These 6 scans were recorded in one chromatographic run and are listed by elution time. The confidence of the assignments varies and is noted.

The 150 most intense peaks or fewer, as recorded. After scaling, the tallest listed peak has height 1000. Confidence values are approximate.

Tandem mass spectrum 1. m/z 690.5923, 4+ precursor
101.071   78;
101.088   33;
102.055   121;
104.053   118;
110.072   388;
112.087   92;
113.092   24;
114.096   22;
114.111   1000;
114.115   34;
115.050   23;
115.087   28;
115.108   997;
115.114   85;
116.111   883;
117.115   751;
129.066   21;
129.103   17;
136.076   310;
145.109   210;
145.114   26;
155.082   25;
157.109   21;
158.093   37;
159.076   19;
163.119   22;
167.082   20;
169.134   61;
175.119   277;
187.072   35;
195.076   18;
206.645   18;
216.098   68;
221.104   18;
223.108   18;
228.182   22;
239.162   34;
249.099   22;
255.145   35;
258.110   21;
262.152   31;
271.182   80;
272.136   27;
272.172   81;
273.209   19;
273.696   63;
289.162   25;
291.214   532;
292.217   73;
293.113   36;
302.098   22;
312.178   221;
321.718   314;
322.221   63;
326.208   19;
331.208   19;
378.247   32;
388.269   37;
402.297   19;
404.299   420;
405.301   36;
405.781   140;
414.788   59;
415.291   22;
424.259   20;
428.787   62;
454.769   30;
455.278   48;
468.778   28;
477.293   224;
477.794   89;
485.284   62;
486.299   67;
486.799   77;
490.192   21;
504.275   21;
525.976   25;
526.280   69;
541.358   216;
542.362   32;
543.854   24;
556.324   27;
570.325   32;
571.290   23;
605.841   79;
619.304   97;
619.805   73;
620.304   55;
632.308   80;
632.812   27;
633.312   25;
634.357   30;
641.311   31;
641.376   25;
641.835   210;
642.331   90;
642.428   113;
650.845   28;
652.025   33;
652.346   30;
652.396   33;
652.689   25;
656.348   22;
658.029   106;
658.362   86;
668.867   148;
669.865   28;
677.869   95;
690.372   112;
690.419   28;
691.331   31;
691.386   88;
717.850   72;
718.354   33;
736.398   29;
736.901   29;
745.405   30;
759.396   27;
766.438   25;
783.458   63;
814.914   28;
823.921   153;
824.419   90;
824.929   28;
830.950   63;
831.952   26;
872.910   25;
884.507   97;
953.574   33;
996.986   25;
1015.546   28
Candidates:
  [+144.1021]-RK[+144.1021]SPVN[+0.9840]GEAGS[+79.9663]YEMTNQHIK[+144.1021] (prob. 80%)
Observed mass: 2758.340 Da
Peak annotations: [(291.214, "y1"), (404.299, "y2"), (541.358, "y3"), (271.182, "y3++"), (783.458, "y5"), (884.507, "y6"), (1015.546, "y7"), (428.787, "b5++"), (486.299, "b6++"), (872.910, "b13++"), (652.396, "y4-NH3"), (766.438, "y5-NH3"), (642.428, "b3-H2O"), (321.718, "b3-H2O++"), (953.574, "b6-H2O"), (477.293, "b6-H2O++"), (570.325, "b8-H2O++"), (605.841, "b9-H2O++"), (634.357, "b10-H2O++"), (677.869, "b11-H3PO4++"), (717.850, "b11-H2O++"), (759.396, "b12-H3PO4++"), (823.921, "b13-H3PO4++"), (996.986, "b16-H3PO4++"), (129.066, "internal AG"), (159.076, "internal GE-CO"), (187.072, "internal GE"), (216.098, "internal TN"), (258.110, "internal GEA"), (293.113, "internal YE"), (302.098, "internal N[+0.9840]GE"), (101.071, "imm Q"), (102.055, "imm E"), (104.053, "imm M"), (110.072, "imm H"), (112.087, "imm R-NH3"), (136.076, "imm Y"), (145.109, "tag ion"), (114.111, "reporter"), (114.115, "reporter"), (115.108, "reporter"), (115.114, "reporter"), (116.111, "reporter"), (117.115, "reporter"), (113.092, "imm R-NH3 iso1"), (292.217, "y1 iso1"), (322.221, "b3-H2O++ iso1"), (405.301, "y2 iso1"), (477.794, "b6-H2O++ iso1"), (486.799, "b6++ iso1"), (542.362, "y3 iso1"), (718.354, "b11-H2O++ iso1"), (824.419, "b13-H3PO4++ iso1")]

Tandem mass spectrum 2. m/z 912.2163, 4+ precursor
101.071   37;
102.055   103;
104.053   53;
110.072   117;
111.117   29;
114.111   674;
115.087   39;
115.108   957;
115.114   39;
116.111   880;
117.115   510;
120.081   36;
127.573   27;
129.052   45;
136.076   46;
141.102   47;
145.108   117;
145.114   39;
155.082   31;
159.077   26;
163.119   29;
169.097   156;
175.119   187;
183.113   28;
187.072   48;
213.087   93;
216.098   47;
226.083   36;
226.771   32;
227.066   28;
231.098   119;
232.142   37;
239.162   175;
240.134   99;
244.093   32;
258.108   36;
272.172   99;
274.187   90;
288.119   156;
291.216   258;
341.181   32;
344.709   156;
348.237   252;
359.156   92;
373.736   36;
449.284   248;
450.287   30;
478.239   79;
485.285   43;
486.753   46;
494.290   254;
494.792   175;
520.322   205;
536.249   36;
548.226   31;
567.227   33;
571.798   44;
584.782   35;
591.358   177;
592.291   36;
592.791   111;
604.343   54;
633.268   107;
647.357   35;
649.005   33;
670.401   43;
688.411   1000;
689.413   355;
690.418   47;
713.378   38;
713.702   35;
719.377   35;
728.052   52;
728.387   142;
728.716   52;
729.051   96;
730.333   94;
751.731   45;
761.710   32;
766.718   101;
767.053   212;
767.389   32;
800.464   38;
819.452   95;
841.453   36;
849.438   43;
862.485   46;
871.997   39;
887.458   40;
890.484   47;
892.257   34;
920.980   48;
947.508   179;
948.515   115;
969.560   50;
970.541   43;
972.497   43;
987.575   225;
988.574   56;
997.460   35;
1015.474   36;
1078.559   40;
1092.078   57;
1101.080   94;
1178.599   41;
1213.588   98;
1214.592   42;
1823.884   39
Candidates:
  [+144.1021]-LK[+144.1021]SEGTT[+79.9663]PEK[+144.1021]NAASQQDAVTEGAMPAATGK[+144.1021] isolated at M+1 (prob. 55%)
  [+144.1021]-LK[+144.1021]SEGT[+79.9663]TPEK[+144.1021]NAASQQDAVTEGAMPAATGK[+144.1021] isolated at M+1 (prob. 15%)
  [+144.1021]-LK[+144.1021]SEGT[+79.9663]TPEK[+144.1021]N[+0.9840]AASQQDAVTEGAMPAATGK[+144.1021] (prob. 10%)
Observed mass: 3644.836 Da (M+1 peak)
Peak annotations, assuming the first: [(291.216, "y1"), (348.237, "y2"), (449.284, "y3"), (520.322, "y4"), (591.358, "y5"), (688.411, "y6"), (344.709, "y6++"), (819.452, "y7"), (890.484, "y8"), (947.508, "y9"), (373.736, "b4++"), (849.438, "b11++"), (766.718, "b17+++"), (274.187, "y1-NH3"), (670.401, "y6-H2O"), (987.575, "b7-H3PO4"), (494.290, "b7-H3PO4++"), (800.464, "b11-H3PO4++"), (141.102, "internal PA-CO"), (159.077, "internal GT"), (169.097, "internal PA"), (187.072, "internal EG"), (213.087, "internal TE-H2O"), (216.098, "internal SQ"), (231.098, "internal TE"), (240.134, "internal PAA"), (244.093, "internal QD"), (258.108, "internal EGA"), (288.119, "internal EGT"), (341.181, "internal PAAT"), (359.156, "internal TEGA"), (101.071, "imm Q"), (102.055, "imm E"), (104.053, "imm M"), (145.108, "tag ion"), (114.111, "reporter"), (115.108, "reporter"), (115.114, "reporter"), (116.111, "reporter"), (117.115, "reporter"), (450.287, "y3 iso1"), (494.792, "b7-H3PO4++ iso1"), (689.413, "y6 iso1"), (690.418, "y6 iso2"), (767.053, "b17+++ iso1"), (767.389, "b17+++ iso2"), (948.515, "y9 iso1"), (988.574, "b7-H3PO4 iso1")]

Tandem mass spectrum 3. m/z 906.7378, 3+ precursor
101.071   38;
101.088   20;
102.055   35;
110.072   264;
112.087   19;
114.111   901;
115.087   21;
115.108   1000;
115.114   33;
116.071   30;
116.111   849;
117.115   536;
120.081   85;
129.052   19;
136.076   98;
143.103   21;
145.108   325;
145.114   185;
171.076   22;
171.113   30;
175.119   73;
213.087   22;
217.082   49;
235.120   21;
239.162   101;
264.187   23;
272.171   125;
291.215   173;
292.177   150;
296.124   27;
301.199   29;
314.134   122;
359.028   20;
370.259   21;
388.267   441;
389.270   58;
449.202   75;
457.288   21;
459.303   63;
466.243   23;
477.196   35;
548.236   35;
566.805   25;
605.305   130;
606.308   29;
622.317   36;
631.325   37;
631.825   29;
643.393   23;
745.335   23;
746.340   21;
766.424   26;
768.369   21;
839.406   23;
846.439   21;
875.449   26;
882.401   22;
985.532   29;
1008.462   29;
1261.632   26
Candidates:
  [+144.1021]-FPTDYASTSEDEFGSNRNS[+79.9663]PK[+144.1021] isolated at M+1 (prob. 90%)
  [+144.1021]-FPTDYASTSEDEFGS[+79.9663]NRNSPK[+144.1021] isolated at M+1 (prob. 5%)
These differ only in where the modification sits.
Intensity explained: 78%
Observed mass: 2717.192 Da (M+1 peak)
Peak annotations, assuming the first: [(291.215, "y1"), (388.267, "y2"), (292.177, "b1"), (605.305, "b4"), (768.369, "b5"), (839.406, "b6"), (370.259, "y2-H2O"), (457.288, "y3-H3PO4"), (985.532, "y8-H3PO4"), (566.805, "y9-H3PO4++"), (1261.632, "y10-H3PO4"), (631.325, "y10-H3PO4++"), (296.124, "internal PTD-H2O"), (314.134, "internal PTD"), (477.196, "internal PTDY"), (548.236, "internal PTDYA"), (102.055, "imm E"), (112.087, "imm R-NH3"), (120.081, "imm F"), (136.076, "imm Y"), (145.108, "tag ion"), (114.111, "reporter"), (115.108, "reporter"), (115.114, "reporter"), (116.111, "reporter"), (117.115, "reporter"), (389.270, "y2 iso1"), (606.308, "b4 iso1"), (631.825, "y10-H3PO4++ iso1")]

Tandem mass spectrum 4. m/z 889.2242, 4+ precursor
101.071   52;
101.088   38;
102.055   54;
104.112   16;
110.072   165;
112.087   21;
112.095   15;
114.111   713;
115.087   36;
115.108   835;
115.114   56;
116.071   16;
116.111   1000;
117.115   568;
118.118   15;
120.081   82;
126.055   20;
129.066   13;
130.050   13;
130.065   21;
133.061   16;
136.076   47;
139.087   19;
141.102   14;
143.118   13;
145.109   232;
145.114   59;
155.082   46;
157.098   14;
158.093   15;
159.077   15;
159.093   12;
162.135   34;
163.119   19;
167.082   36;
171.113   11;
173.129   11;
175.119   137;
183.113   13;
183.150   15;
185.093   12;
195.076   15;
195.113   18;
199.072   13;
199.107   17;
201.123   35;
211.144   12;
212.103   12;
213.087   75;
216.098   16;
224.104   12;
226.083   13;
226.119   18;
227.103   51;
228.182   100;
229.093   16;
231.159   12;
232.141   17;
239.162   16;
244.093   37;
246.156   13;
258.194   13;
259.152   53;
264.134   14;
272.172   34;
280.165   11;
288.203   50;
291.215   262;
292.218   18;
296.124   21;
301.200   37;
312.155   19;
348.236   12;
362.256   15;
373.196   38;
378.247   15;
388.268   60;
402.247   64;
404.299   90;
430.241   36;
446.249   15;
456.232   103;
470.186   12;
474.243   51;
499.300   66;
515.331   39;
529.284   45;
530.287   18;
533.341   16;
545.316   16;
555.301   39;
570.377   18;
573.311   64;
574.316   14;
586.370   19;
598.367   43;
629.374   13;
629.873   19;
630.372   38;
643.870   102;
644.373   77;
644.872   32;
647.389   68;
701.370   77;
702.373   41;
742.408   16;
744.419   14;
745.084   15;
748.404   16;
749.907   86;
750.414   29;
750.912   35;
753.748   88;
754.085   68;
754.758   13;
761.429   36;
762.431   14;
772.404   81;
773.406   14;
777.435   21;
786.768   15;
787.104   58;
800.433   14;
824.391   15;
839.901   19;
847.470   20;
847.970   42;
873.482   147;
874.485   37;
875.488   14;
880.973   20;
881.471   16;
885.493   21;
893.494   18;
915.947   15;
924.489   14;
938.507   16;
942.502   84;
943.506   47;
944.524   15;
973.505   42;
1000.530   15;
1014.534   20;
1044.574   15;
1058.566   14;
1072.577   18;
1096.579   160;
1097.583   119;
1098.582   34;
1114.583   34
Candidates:
  [+144.1021]-NNTVQALEK[+144.1021]PDVYPEK[+144.1021]VPGS[+79.9663]PENELK[+144.1021] isolated at M+2 (prob. 98%)
Intensity explained: 77%
Observed mass: 3552.868 Da (M+2 peak)
Peak annotations: [(291.215, "y1"), (404.299, "y2"), (533.341, "y3"), (647.389, "y4"), (873.482, "y6"), (259.152, "b1"), (373.196, "b2"), (474.243, "b3"), (573.311, "b4"), (701.370, "b5"), (772.404, "b6"), (885.493, "b7"), (1014.534, "b8"), (643.870, "b9++"), (749.907, "b11++"), (880.973, "b13++"), (753.748, "b16+++"), (786.768, "b17+++"), (515.331, "y3-H2O"), (629.374, "y4-H2O"), (942.502, "y7-H3PO4"), (1096.579, "y9-H3PO4"), (847.470, "y13-H3PO4++"), (456.232, "b3-H2O"), (555.301, "b4-H2O"), (231.159, "a1"), (446.249, "a3"), (545.316, "a4"), (155.082, "internal PG"), (173.129, "internal TV-CO"), (183.113, "internal TV-H2O"), (185.093, "internal PD-CO"), (199.107, "internal PE-CO"), (201.123, "internal TV"), (213.087, "internal PD"), (216.098, "internal NT"), (226.083, "internal EN-H2O"), (227.103, "internal PE"), (244.093, "internal EN"), (312.155, "internal PDV"), (402.247, "internal EK[+144.1021]"), (470.186, "internal PENE"), (499.300, "internal EK[+144.1021]P"), (586.370, "internal ALEK[+144.1021]"), (598.367, "internal PEK[+144.1021]V"), (101.071, "imm Q"), (102.055, "imm E"), (136.076, "imm Y"), (145.109, "tag ion"), (114.111, "reporter"), (115.108, "reporter"), (115.114, "reporter"), (116.111, "reporter"), (117.115, "reporter"), (118.118, "reporter iso1"), (292.218, "y1 iso1"), (574.316, "b4 iso1"), (630.372, "y4-H2O iso1"), (644.373, "b9++ iso1"), (644.872, "b9++ iso2"), (702.373, "b5 iso1"), (750.414, "b11++ iso1"), (750.912, "b11++ iso2"), (754.085, "b16+++ iso1"), (773.406, "b6 iso1"), (787.104, "b17+++ iso1"), (847.970, "y13-H3PO4++ iso1"), (874.485, "y6 iso1"), (875.488, "y6 iso2"), (881.471, "b13++ iso1"), (943.506, "y7-H3PO4 iso1"), (1097.583, "y9-H3PO4 iso1"), (1098.582, "y9-H3PO4 iso2")]

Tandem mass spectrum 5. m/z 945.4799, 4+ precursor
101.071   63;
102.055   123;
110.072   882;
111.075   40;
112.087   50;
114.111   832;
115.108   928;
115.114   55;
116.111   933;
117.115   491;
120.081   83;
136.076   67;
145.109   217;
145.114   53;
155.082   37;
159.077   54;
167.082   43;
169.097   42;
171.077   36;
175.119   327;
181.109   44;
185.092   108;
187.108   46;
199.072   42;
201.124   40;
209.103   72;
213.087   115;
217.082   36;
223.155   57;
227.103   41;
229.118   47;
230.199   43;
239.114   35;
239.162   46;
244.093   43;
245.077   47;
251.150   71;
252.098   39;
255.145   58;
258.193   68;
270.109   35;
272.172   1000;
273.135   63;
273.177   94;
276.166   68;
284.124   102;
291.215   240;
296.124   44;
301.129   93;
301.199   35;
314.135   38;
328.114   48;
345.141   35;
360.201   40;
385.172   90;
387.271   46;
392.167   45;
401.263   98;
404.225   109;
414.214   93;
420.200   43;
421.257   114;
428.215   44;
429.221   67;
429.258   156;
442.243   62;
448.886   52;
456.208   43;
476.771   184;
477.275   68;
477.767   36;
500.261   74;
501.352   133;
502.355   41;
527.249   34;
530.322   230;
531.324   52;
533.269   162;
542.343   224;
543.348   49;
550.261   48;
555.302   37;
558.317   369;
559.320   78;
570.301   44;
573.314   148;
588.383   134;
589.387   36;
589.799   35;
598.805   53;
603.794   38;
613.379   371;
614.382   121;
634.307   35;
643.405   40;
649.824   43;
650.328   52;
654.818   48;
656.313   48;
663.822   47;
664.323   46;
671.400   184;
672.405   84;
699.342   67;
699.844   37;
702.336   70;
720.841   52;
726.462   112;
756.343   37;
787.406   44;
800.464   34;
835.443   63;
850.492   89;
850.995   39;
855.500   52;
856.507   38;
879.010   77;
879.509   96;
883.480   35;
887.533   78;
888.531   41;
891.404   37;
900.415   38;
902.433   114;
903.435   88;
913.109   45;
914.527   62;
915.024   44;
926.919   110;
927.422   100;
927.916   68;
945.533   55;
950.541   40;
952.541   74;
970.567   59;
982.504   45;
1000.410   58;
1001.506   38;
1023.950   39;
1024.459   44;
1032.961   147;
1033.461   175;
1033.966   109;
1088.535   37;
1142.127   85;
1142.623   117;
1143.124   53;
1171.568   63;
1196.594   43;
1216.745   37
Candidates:
  [+144.1021]-SQS[+79.9663]ASSIDVSTHAPSEAAAGPGSELGK[+144.1021]GLESPLK[+144.1021] isolated at M+1 (prob. 60%)
  [+144.1021]-SQSAS[+79.9663]SIDVSTHAPSEAAAGPGSELGK[+144.1021]GLESPLK[+144.1021] isolated at M+1 (prob. 15%)
  [+144.1021]-SQSASS[+79.9663]IDVSTHAPSEAAAGPGSELGK[+144.1021]GLESPLK[+144.1021] isolated at M+1 (prob. 10%)
These differ only in where the modification sits.
Observed mass: 3777.890 Da (M+1 peak)
Peak annotations, assuming the first: [(291.215, "y1"), (501.352, "y3"), (588.383, "y4"), (887.533, "y7"), (1216.745, "y9"), (850.492, "y14++"), (879.010, "y15++"), (914.527, "y16++"), (1142.127, "y21++"), (360.201, "b2"), (1000.410, "b8"), (387.271, "y2-NH3"), (429.221, "b3-H3PO4"), (500.261, "b4-H3PO4"), (787.406, "b7-H3PO4"), (902.433, "b8-H3PO4"), (1001.506, "b9-H3PO4"), (1088.535, "b10-H3PO4"), (663.822, "b12-H3PO4++"), (699.342, "b13-H3PO4++"), (296.124, "internal PSE-H2O"), (314.135, "internal PSE"), (385.172, "internal APSE"), (456.208, "internal PSEAA"), (527.249, "internal PSEAAA"), (101.071, "imm Q"), (102.055, "imm E"), (110.072, "imm H"), (145.109, "tag ion"), (114.111, "reporter"), (115.108, "reporter"), (115.114, "reporter"), (116.111, "reporter"), (117.115, "reporter"), (111.075, "imm H iso1"), (502.355, "y3 iso1"), (589.387, "y4 iso1"), (664.323, "b12-H3PO4++ iso1"), (699.844, "b13-H3PO4++ iso1"), (850.995, "y14++ iso1"), (879.509, "y15++ iso1"), (888.531, "y7 iso1"), (903.435, "b8-H3PO4 iso1"), (915.024, "y16++ iso1"), (1142.623, "y21++ iso1"), (1143.124, "y21++ iso2")]

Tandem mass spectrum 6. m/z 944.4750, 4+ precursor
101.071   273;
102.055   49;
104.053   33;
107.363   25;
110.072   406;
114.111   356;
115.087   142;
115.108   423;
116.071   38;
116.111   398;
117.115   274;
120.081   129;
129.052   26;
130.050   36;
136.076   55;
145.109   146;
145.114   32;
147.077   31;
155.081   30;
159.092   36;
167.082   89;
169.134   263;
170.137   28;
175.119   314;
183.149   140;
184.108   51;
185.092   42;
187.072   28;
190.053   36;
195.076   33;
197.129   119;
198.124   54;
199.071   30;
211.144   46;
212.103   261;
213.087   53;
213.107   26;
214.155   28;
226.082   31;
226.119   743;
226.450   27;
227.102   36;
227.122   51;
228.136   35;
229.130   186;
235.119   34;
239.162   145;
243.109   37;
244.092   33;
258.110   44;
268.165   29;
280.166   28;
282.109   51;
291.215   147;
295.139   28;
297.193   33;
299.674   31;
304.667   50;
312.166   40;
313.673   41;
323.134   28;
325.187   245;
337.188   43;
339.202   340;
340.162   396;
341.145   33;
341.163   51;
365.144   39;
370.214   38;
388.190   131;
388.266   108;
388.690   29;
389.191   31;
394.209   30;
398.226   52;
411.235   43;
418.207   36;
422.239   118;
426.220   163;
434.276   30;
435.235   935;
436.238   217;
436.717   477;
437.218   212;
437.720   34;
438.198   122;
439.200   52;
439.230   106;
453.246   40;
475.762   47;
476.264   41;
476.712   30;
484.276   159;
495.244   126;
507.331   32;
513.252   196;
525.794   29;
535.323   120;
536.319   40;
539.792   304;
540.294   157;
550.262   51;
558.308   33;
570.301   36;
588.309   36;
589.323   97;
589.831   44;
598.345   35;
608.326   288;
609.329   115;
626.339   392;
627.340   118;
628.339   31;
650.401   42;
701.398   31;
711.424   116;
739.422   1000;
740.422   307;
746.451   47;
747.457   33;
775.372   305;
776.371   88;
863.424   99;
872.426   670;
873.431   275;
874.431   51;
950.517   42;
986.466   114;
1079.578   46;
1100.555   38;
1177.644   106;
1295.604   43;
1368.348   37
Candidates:
  [+144.1021]-GSHSLLPNQVPVPQLPVQSATS[+79.9663]PDLNPPQDPYR isolated at M+2 (prob. 55%)
  [+144.1021]-GSHSLLPNQVPVPQLPVQS[+79.9663]ATSPDLNPPQDPYR isolated at M+2 (prob. 15%)
  [+144.1021]-GSHSLLPNQVPVPQLPVQSAT[+79.9663]SPDLNPPQDPYR isolated at M+2 (prob. 10%)
These differ only in where the modification sits.
Observed mass: 3773.871 Da (M+2 peak)
Peak annotations, assuming the first: [(175.119, "y1"), (435.235, "y3"), (550.262, "y4"), (775.372, "y6"), (388.190, "y6++"), (872.426, "y7"), (436.717, "y7++"), (986.466, "y8"), (426.220, "b3"), (513.252, "b4"), (626.339, "b5"), (313.673, "b5++"), (739.422, "b6"), (370.214, "b6++"), (950.517, "b8"), (475.762, "b8++"), (539.792, "b9++"), (1177.644, "b10"), (589.323, "b10++"), (418.207, "y3-NH3"), (495.244, "b4-H2O"), (608.326, "b5-H2O"), (304.667, "b5-H2O++"), (398.226, "a3"), (598.345, "a5"), (711.424, "a6"), (169.134, "internal VP-CO"), (183.149, "internal LP-CO"), (184.108, "internal PN-CO"), (185.092, "internal PD-CO"), (197.129, "internal VP"), (198.124, "internal PQ-CO"), (211.144, "internal LP"), (212.103, "internal PN"), (213.087, "internal PD"), (226.119, "internal PQ"), (228.136, "internal QV"), (243.109, "internal NQ"), (244.092, "internal QD"), (325.187, "internal LPN"), (339.202, "internal PQL"), (340.162, "internal PNQ"), (341.145, "internal PQD"), (422.239, "internal PVPQ"), (438.198, "internal PPQD"), (439.230, "internal PNQV"), (453.246, "internal LPNQ"), (535.323, "internal PVPQL"), (101.071, "imm Q"), (110.072, "imm H"), (136.076, "imm Y"), (145.109, "tag ion"), (114.111, "reporter"), (115.108, "reporter"), (116.111, "reporter"), (117.115, "reporter"), (170.137, "internal VP-CO iso1"), (213.107, "internal PN iso1"), (227.122, "internal PQ iso1"), (341.163, "internal PNQ iso1"), (388.690, "y6++ iso1"), (389.191, "y6++ iso2"), (436.238, "y3 iso1"), (437.218, "y7++ iso1"), (437.720, "y7++ iso2"), (439.200, "internal PPQD iso1"), (476.264, "b8++ iso1"), (540.294, "b9++ iso1"), (609.329, "b5-H2O iso1"), (627.340, "b5 iso1"), (628.339, "b5 iso2"), (740.422, "b6 iso1"), (776.371, "y6 iso1"), (873.431, "y7 iso1"), (874.431, "y7 iso2")]

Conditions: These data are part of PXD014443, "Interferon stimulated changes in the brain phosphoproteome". The sample was taken from Mus musculus. The study asks how type I interferon (IFN-α) changes protein phosphorylation in the brain. Primary mouse microglia and astrocytes were treated with IFN-α for 0, 5, 15 and 30 min, and cerebella of transgenic GIFN39 mice with brain-targeted IFN-α production were compared with wild-type mice. Conditions were multiplexed with isobaric labels, and peptides were split into phospho-enriched and non-phosphorylated populations with HILIC fractionation. Sample details: material: primary astrocytes; extract: singly phosphorylated peptides; fraction: 2. Cleavage enzyme: trypsin. Tandem mass spectra were obtained on Q Exactive.